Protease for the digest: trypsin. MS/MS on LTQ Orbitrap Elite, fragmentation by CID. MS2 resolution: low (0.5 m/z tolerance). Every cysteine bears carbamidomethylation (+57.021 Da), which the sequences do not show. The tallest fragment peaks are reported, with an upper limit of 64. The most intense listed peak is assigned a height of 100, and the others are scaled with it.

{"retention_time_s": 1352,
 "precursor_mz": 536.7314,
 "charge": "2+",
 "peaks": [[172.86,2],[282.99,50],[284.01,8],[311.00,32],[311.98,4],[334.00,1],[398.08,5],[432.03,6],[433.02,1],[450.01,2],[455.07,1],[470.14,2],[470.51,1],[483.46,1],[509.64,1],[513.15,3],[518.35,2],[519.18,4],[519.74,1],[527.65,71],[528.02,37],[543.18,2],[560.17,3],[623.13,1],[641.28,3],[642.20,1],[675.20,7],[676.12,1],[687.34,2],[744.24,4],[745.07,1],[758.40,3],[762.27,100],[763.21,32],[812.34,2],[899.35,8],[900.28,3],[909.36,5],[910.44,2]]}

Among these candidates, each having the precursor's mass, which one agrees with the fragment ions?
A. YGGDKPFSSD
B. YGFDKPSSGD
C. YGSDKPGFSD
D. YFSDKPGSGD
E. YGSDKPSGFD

Best fit: D
Matches among the b and y ions: 4 for A, 5 for B, 3 for C, 11 for D and 3 for E.

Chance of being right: 99%
Peak annotations: 762.27 (y8), 527.65 (precursor-H2O^2), 282.99 (a2), 311.00 (b2), 763.21 (y8+i), 675.20 (y7), 432.03 (y5), 398.08 (b3), 909.36 (y9), 744.24 (y8-H2O), 513.15 (b4), 641.28 (b5), 560.17 (y6), 910.44 (y9+i), 470.14 (b9^2), 745.07 (y8-H2O+i), 676.12 (y7+i), 642.20 (b5+i), 433.02 (y5+i)